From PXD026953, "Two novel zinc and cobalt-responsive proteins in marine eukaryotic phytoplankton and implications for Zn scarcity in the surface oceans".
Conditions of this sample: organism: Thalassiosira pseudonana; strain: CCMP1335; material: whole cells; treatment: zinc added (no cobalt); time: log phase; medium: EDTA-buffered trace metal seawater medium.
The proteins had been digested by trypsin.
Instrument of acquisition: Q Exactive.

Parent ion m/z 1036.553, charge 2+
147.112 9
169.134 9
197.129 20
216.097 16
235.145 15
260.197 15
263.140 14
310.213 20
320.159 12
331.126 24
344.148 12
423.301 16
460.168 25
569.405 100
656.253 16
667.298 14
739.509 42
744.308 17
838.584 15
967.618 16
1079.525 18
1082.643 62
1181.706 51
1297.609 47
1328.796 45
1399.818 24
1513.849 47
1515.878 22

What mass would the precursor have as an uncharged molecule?
2071.091 Da, which is the difference m/z − 1.00728 multiplied by 2.

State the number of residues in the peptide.
19 amino acid residues.

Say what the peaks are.
147.112 (y1+) | 169.134 (internal PV-CO) | 197.129 (internal PV) | 216.097 (b2+) | 260.197 (y2+) | 310.213 (internal LPV) | 331.126 (b3+) | 344.148 (internal DEV) | 460.168 (b4+) | 569.405 (y5+) | 656.253 (b6-NH3+) | 739.509 (y7+) | 744.308 (b7+) | 838.584 (y8+) | 967.618 (y9+) | 1082.643 (y10+) | 1181.706 (y11+) | 1328.796 (y12+) | 1399.818 (y13+) | 1513.849 (y14+)

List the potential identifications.
TNDEVNAFVDEVGLPVIIK - 0.99

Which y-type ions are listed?
y1, y2, y5, y7, y8, y9, y10, y11, y12, y13 and y14.

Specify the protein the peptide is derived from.
Pyruvate carboxylase (THAPSDRAFT_269908, B8CE42, Thalassiosira pseudonana), residues 137 to 155.

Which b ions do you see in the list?
b2, b3, b4 and b7.